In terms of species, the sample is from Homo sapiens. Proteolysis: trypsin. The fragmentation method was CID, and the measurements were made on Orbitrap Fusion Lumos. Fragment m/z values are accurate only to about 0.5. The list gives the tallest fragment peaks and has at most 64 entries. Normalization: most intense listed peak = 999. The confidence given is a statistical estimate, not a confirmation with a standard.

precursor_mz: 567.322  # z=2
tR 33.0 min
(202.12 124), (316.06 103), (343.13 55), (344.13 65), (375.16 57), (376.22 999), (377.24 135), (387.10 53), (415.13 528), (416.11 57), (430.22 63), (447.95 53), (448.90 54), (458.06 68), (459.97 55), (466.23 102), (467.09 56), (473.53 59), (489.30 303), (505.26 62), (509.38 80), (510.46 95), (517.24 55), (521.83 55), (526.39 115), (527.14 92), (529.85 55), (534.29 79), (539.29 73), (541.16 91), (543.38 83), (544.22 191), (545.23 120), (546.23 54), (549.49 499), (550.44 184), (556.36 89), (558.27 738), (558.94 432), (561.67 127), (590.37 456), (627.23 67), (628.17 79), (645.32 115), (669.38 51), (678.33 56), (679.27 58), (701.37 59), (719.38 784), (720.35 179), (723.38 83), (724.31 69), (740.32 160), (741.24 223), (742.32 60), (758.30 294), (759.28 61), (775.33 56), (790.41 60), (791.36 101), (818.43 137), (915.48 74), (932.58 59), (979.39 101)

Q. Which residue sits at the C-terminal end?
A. Lysine (K)

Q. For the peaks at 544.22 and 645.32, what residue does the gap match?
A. A difference of 101.10 is observed; it matches threonine (T), residue mass 101.05.

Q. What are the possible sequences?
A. NSNVETLK(tmt)
Assignment confidence: 0.99
Other possibilities: none in contention

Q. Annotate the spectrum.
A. 202.12 b2 | 316.06 b3 | 376.22 y1 | 377.24 y1 isotope | 387.10 a4 | 415.13 b4 | 416.11 b4 isotope | 489.30 y2 | 510.46 y7^2+ | 527.14 b5-NH3 | 544.22 b5 | 558.27 p-H2O^2+ | 590.37 y3 | 627.23 b6-H2O | 628.17 b6-NH3 | 645.32 b6 | 701.37 y4-H2O | 719.38 y4 | 720.35 y4 isotope | 740.32 b7-H2O | 741.24 b7-NH3 | 742.32 b7-NH3 isotope | 758.30 b7 | 759.28 b7 isotope | 818.43 y5 | 915.48 y6-NH3 | 932.58 y6

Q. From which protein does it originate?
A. DNA repair protein RAD50 (RAD50, Q92878), residues 494 to 501.